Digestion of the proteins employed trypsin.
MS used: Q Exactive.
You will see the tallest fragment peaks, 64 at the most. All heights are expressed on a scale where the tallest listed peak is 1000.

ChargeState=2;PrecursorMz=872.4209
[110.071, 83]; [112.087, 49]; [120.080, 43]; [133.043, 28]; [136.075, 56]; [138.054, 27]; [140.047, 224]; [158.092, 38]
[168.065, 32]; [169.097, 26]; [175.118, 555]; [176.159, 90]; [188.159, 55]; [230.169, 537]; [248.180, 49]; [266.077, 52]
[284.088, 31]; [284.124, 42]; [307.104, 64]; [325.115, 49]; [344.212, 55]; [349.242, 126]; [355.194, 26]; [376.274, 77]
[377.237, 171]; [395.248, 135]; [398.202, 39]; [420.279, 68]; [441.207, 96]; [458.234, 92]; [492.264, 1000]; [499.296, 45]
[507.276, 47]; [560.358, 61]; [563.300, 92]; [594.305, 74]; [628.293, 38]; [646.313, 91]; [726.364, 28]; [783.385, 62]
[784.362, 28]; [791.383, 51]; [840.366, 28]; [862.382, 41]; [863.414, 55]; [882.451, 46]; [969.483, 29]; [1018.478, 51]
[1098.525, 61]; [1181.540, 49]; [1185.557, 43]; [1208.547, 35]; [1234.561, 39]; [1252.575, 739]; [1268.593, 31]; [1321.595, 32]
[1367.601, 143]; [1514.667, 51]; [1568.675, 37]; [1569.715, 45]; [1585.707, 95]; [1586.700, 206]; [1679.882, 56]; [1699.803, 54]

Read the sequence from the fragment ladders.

With m/z 872.4209 and charge 2+, the precursor has a neutral mass of 1742.827 Da.

The y ladder begins at 19.018 (water plus a proton) and is read from the C-terminus:
y1 175.118: +156.100 = R
y? 458.234: +283.116 = possibly P + W (order not shown)
y? 646.313: +188.079 = possibly G + M, or S + T (order not shown)
y? 862.382: +216.069 = possibly D + T, or E + S (order not shown)
y? 1018.478: +156.096 = possibly R, or G + V (order not shown)
y? 1181.540: +163.062 = Y
y? 1252.575: +71.035 = A
y? 1367.601: +115.026 = possibly D
Gap between the last y ion and the whole peptide (MH+): 376.23 = F with the terminal +229.16

b series | from N-terminus | start H+ (1.007):
b1 377.237: +376.230 = F with the terminal +229.16
b2 492.264: +115.027 = possibly D
b3 563.300: +71.036 = A
b4 726.364: +163.064 = Y
b5 783.385: +57.021 = G
b6 882.451: +99.066 = V
b7 969.483: +87.032 = S
b8 1098.525: +129.042 = E
b9 1185.557: +87.032 = S
b? 1569.715: +384.158 = a gap of unknown composition
MH+ minus water minus the last b ion: 156.11 = R

Across the two ladders, b 1185.557 to the complement of y 458.234: 101.05 = T

From these steps alone: [+229.1629]-F(115.027 Da)AYGVSEST(283.116 Da)R.

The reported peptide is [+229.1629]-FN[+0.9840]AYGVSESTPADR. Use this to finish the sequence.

115.027 Da is N[+0.9840], whose residues add up to 115.027.
283.116 Da is PAD, whose residues add up to 283.117.
Peptide mass: 1742.831 Da (calculated).

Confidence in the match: 99%
Peak assignments: 112.087 is immonium R-NH3, 120.080 is immonium F, 136.075 is immonium Y, 158.092 is y1-NH3, 169.097 is internal-PA, 175.118 is y1, 230.169 is whole tag, 284.124 is internal-PAD, 349.242 is a1, 377.237 is b1, 441.207 is y4-NH3, 458.234 is y4, 492.264 is b2, 563.300 is b3, 646.313 is y6, 726.364 is b4, 783.385 is b5, 862.382 is y8, 863.414 is prec-H2O 2+, 882.451 is b6, 969.483 is b7, 1018.478 is y10, 1098.525 is b8, 1181.540 is y11, 1185.557 is b9, 1234.561 is y12-H2O, 1252.575 is y12, 1268.593 is b10-H2O, 1367.601 is y13, 1569.715 is b13